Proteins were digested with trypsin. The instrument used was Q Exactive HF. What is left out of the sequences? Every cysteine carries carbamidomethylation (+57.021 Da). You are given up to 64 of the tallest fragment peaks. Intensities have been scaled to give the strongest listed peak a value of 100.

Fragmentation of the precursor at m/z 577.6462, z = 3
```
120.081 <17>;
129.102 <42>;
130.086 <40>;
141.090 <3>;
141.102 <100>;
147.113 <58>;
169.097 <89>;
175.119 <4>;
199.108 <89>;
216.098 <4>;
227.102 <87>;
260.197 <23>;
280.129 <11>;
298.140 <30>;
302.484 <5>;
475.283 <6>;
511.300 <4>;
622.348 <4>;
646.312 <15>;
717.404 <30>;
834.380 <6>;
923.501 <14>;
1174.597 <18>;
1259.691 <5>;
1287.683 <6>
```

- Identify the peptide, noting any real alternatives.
  APEPEKRPGFFSQIK
Assignment confidence: high

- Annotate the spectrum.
  120.08  immonium F
129.10  y1-H2O
130.09  y1-NH3
141.10  a2
147.11  y1
169.10  b2
199.11  int PE-CO
216.10  int SQ
227.10  int PE
260.20  y2
280.13  b3-H2O
298.14  b3
475.28  y4
511.30  int PEKR
717.40  y12++
923.50  y8

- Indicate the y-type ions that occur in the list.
  y1, y2, y4, y8 and y12.

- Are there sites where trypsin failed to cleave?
  1 skipped, after K6.